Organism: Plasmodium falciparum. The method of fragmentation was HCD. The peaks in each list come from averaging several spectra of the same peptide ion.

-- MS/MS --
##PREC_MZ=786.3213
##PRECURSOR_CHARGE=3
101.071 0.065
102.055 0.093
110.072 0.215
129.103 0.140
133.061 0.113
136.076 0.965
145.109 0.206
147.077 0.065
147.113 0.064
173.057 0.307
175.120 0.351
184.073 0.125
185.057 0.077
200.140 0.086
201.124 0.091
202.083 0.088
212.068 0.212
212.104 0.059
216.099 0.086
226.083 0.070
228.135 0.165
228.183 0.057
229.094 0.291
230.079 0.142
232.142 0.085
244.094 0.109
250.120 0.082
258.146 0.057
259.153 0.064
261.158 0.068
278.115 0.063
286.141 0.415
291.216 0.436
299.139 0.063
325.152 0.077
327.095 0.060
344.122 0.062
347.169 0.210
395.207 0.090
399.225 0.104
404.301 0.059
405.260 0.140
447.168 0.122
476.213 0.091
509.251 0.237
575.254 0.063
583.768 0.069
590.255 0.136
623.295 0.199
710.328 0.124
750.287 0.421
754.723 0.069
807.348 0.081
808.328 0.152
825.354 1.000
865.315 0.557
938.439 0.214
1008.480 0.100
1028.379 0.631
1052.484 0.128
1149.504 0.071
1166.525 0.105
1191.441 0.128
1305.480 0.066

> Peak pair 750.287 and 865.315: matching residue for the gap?
The observed gap, 115.028, agrees with the residue mass of aspartate (D), 115.027.

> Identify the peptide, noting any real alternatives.
[+144.1021]-SYNNSDINNYYDC[+57.0215]NEGDR, 99%

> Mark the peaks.
825.354,b6
136.076,imm Y
1028.379,y8
865.315,y7
750.287,y6
175.120,y1
173.057,int. GD
229.094,int. NN
509.251,b3
938.439,b7
347.169,y3
145.109,intact tag
623.295,b4
228.135,int. IN
808.328,b6-NH3
590.255,y5
1191.441,y9
1052.484,b8
184.073,int. NS-H2O
710.328,b5
244.094,int. NE
1166.525,b9
102.055,imm E
476.213,y4
395.207,b2
202.083,int. NS
200.140,int. IN-CO
216.099,int. NE-CO
232.142,b1
250.120,int. YN-CO
807.348,b6-H2O
1149.504,b9-NH3
226.083,int. NE-H2O
1305.480,y10
278.115,int. YN

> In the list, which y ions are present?
y1, y3, y4, y5, y6, y7, y8, y9 and y10.

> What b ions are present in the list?
b1, b2, b3, b4, b5, b6, b7, b8 and b9.

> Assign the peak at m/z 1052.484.
m/z 1052.484 represents b8, namely the first 8 residues (SYNNSDIN), charge 1+.